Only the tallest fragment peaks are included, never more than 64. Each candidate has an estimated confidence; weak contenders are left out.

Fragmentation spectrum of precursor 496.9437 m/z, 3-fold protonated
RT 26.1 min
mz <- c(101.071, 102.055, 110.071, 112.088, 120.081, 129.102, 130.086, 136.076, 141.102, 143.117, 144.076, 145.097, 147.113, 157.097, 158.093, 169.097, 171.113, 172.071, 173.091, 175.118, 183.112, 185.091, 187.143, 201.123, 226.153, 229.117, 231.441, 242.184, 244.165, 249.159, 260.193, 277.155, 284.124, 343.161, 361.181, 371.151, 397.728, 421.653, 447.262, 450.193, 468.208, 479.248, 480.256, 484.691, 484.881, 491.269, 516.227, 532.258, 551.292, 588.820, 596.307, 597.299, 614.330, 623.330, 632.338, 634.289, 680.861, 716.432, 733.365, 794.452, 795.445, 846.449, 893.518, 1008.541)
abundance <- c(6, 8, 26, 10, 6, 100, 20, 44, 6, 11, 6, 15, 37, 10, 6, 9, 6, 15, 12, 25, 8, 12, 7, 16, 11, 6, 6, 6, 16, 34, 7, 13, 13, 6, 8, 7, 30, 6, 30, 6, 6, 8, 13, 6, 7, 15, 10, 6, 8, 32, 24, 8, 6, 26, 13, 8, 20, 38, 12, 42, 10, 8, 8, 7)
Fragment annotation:
147.113 → y(1) +K
244.165 → y(2) +P
794.452 → y(7)
397.728 → y(7) 2+
893.518 → y(8) +V
447.262 → y(8) 2+
1008.541 → y(9) +D
588.820 → y(11) 2+ +PA
632.338 → y(12) 2+ +S
680.861 → y(13) 2+ +P
226.153 → b(2) +KP
157.097 → b(3) 2+ +S
596.307 → b(6) +PAD
623.330 → b(12) 2+
129.102 → y(1)-H2O
130.086 → y(1)-NH3
614.330 → b(12)-H2O 2+
491.269 → prec-NH3 3+
284.124 → internal-PAD
468.208 → internal-PSPAD
480.256 → internal-PERP
551.292 → internal-PERPA
102.055 → immonium E
112.088 → immonium R-NH3
What it could be: {"KPSPADVPERPAPK": "99%"}
Mods: none | Formula: C66H109N19O20 | Intensity explained: 52% | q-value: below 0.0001 | Measured neutral mass: 1487.809 Da | Order taken from the database: P4-A5, P8-A12

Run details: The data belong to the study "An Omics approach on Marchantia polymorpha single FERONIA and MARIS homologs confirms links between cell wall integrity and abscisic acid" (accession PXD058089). The material is from Marchantia polymorpha. The sample: run type: fraction series; material: thallus with rhizoids; pooled conditions: Tak-1, Tak-2, Mpfer-1, Mpmri-1; extract: strong cation exchange fractionation; fraction: SCX fraction 8. Digestion protease: trypsin. MS/MS on Q Exactive Plus, fragmentation by HCD.